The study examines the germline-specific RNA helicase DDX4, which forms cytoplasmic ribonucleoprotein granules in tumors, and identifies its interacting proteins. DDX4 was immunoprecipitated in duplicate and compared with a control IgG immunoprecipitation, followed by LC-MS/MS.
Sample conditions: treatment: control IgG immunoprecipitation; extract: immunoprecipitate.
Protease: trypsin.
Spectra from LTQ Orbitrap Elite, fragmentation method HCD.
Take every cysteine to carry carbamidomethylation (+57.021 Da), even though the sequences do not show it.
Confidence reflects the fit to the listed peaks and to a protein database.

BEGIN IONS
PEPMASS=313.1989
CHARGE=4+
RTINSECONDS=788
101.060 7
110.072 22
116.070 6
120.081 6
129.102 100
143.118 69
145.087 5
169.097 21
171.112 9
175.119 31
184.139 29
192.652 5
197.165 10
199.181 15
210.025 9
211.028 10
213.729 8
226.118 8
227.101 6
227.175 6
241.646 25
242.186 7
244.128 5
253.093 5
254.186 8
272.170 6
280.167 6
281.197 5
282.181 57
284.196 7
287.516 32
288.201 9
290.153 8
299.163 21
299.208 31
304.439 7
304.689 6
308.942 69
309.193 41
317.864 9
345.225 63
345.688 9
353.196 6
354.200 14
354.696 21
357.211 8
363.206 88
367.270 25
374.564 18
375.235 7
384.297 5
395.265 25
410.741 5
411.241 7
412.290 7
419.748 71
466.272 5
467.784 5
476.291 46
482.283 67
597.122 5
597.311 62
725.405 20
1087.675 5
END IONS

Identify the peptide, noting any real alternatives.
{"KGLILKDHGIR": "99%"}

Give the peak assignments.
110.07 -> imm(H), 143.12 -> internal GL-CO, 169.10 -> b2-NH3, 171.11 -> internal GL, 175.12 -> y1, 199.18 -> internal LI-CO, 227.18 -> internal LI, 241.65 -> y4^2, 242.19 -> internal LK, 244.13 -> internal KD, 253.09 -> internal DH, 254.19 -> b5-H2O^2, 280.17 -> y7^3, 281.20 -> b3-H2O, 282.18 -> b3-NH3, 284.20 -> internal GLI, 288.20 -> y2, 290.15 -> y5-H2O^2, 299.16 -> y5^2, 299.21 -> b3, 308.94 -> prec-NH3^4, 309.19 -> prec-NH3^4 13C, 317.86 -> y8^3, 345.23 -> y3, 354.20 -> y6-H2O^2, 354.70 -> y6-NH3^2, 357.21 -> internal LKD, 363.21 -> y6^2, 374.56 -> y10^3, 384.30 -> a4, 395.27 -> b4-NH3, 410.74 -> y7-H2O^2, 412.29 -> b4, 419.75 -> y7^2, 476.29 -> y8^2, 482.28 -> y4, 597.31 -> y5, 725.41 -> y6

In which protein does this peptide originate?
Plectin (PLEC, Q15149), residues 4168 to 4178.